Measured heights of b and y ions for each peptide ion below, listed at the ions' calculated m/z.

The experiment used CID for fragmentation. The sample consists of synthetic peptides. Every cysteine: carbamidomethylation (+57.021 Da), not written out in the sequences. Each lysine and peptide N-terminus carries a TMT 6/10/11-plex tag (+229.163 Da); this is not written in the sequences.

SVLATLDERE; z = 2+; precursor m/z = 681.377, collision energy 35
#1 304.162; 16 <y2>
#2 317.202; 3 <b1>
#3 416.271; 8 <b2>
#4 417.204; 1 <y7^2>
#5 433.204; 82 <y3>
#6 529.355; 9 <b3>
#7 548.231; 6 <y4>
#8 600.392; 9 <b4>
#9 607.851; 10 <b9^2>
#10 661.315; 2 <y5>
#11 701.440; 9 <b5>
#12 762.363; 1 <y6>
#13 814.524; 7 <b6>
#14 833.400; 5 <y7>
#15 929.551; 100 <b7>
#16 946.484; 3 <y8>
#17 1045.552; 2 <y9>
#18 1058.593; 4 <b8>

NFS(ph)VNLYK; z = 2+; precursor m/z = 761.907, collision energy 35
#1 344.213; 21 <b1>
#2 376.276; 48 <y1>
#3 433.271; 2 <y5^2>
#4 491.282; 37 <b2>
#5 516.770; 2 <y6^2>
#6 539.339; 52 <y2>
#7 590.304; 2 <y7^2>
#8 652.423; 26 <y3>
#9 658.280; 8 <b3>
#10 766.466; 15 <y4>
#11 865.534; 100 <y5>
#12 871.391; 18 <b5>
#13 984.475; 18 <b6>
#14 1032.533; 18 <y6>
#15 1147.539; 21 <b7>
#16 1179.601; 6 <y7>

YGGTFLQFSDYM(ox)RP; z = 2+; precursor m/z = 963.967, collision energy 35
#1 393.234; 12 <b1>
#2 419.207; 1 <y3>
#3 450.255; 7 <b2>
#4 507.276; 5 <b3>
#5 582.270; 41 <y4>
#6 608.324; 12 <b4>
#7 697.297; 3 <y5>
#8 755.393; 18 <b5>
#9 767.853; 1 <y13^2>
#10 784.329; 5 <y6>
#11 868.477; 32 <b6>
#12 906.435; 30 <b13^2>
#13 931.398; 7 <y7>
#14 996.535; 34 <b7>
#15 1059.456; 5 <y8>
#16 1143.604; 16 <b8>
#17 1172.541; 6 <y9>
#18 1230.636; 9 <b9>
#19 1319.609; 5 <y10>
#20 1345.663; 100 <b10>
#21 1420.657; 2 <y11>
#22 1477.678; 2 <y12>
#23 1508.726; 6 <b11>
#24 1534.699; 7 <y13>
#25 1655.761; 2 <b12>

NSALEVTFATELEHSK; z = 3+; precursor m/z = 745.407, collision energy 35
#1 300.687; 12 <y3^2>
#2 344.213; 9 <b1>
#3 365.208; 3 <y4^2>
#4 376.276; 47 <y1>
#5 421.750; 9 <y5^2>
#6 431.245; 8 <b2>
#7 463.308; 100 <y2>
#8 486.272; 5 <y6^2>
#9 502.282; 19 <b3>
#10 536.795; 9 <y7^2>
#11 572.314; 13 <y8^2>
#12 600.367; 76 <y3>
#13 615.366; 39 <b4>
#14 645.848; 9 <y9^2>
#15 696.372; 15 <y10^2>
#16 729.409; 50 <y4>
#17 810.428; 7 <y12^2>
#18 842.493; 34 <y5>
#19 843.477; 55 <b6>
#20 866.970; 3 <y13^2>
#21 886.457; 29 <b14^2>
#22 902.488; 8 <y14^2>
#23 929.973; 19 <b15^2>
#24 944.525; 35 <b7>
#25 946.004; 22 <y15^2>
#26 971.536; 14 <y6>
#27 1072.584; 17 <y7>
#28 1091.593; 12 <b8>
#29 1143.621; 10 <y8>
#30 1162.631; 16 <b9>
#31 1263.678; 5 <b10>
#32 1290.689; 8 <y9>
#33 1391.737; 2 <y10>
#34 1392.721; 8 <b11>
#35 1505.805; 4 <b12>
#36 1634.848; 11 <b13>

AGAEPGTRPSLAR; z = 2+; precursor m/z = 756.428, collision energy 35
#1 301.207; 3 <b1>
#2 358.229; 3 <b2>
#3 359.240; 1 <y3>
#4 429.266; 11 <b3>
#5 477.778; 22 <y9^2>
#6 485.269; 4 <b8^2>
#7 542.299; 4 <y10^2>
#8 543.325; 24 <y5>
#9 558.308; 100 <b4>
#10 577.817; 1 <y11^2>
#11 606.328; 4 <y12^2>
#12 633.854; 3 <b11^2>
#13 655.361; 3 <b5>
#14 669.372; 23 <b12^2>
#15 699.426; 4 <y6>
#16 712.383; 19 <b6>
#17 813.430; 2 <b7>
#18 954.548; 61 <y9>
#19 969.531; 16 <b8>
#20 1066.584; 2 <b9>
#21 1083.591; 3 <y10>
#22 1153.616; 1 <b10>
#23 1211.649; 1 <y12>
#24 1266.700; 2 <b11>
#25 1337.737; 16 <b12>

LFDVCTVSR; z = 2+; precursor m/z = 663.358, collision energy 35
#1 343.254; 14 <b1>
#2 361.219; 2 <y3>
#3 462.267; 5 <y4>
#4 490.323; 6 <b2>
#5 605.350; 100 <b3>
#6 622.298; 5 <y5>
#7 704.418; 10 <b4>
#8 721.366; 98 <y6>
#9 836.393; 11 <y7>
#10 864.449; 5 <b5>
#11 965.496; 8 <b6>
#12 983.461; 27 <y8>
#13 1064.565; 6 <b7>
#14 1151.597; 8 <b8>

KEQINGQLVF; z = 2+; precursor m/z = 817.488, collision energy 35
#1 536.332; 9 <b5^2>
#2 564.843; 6 <b6^2>
#3 587.428; 3 <b1>
#4 628.872; 60 <b7^2>
#5 677.362; 6 <y6>
#6 685.414; 92 <b8^2>
#7 716.471; 5 <b2>
#8 734.948; 100 <b9^2>
#9 844.529; 3 <b3>
#10 957.613; 6 <b4>
#11 1071.656; 3 <b5>
#12 1128.678; 2 <b6>
#13 1256.736; 3 <b7>
#14 1369.820; 1 <b8>

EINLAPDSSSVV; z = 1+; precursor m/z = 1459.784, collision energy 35
#1 472.297; 7 <b2>
#2 586.340; 28 <b3>
#3 690.330; 6 <y7>
#4 699.424; 46 <b4>
#5 761.368; 3 <y8>
#6 770.461; 100 <b5>
#7 867.514; 1 <b6>
#8 982.541; 49 <b7>
#9 1069.573; 7 <b8>
#10 1156.605; 10 <b9>
#11 1243.637; 17 <b10>
#12 1342.705; 28 <b11>

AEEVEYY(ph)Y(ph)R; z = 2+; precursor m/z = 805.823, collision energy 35
#1 301.207; 20 <b1>
#2 418.149; 5 <y2>
#3 430.250; 39 <b2>
#4 559.292; 71 <b3>
#5 591.201; 4 <y7^2>
#6 658.361; 58 <b4>
#7 661.178; 20 <y3>
#8 787.404; 100 <b5>
#9 824.242; 55 <y4>
#10 950.467; 34 <b6>
#11 953.284; 1 <y5>
#12 1052.353; 43 <y6>
#13 1181.395; 6 <y7>
#14 1193.496; 14 <b7>
#15 1310.438; 6 <y8>
#16 1436.526; 13 <b8>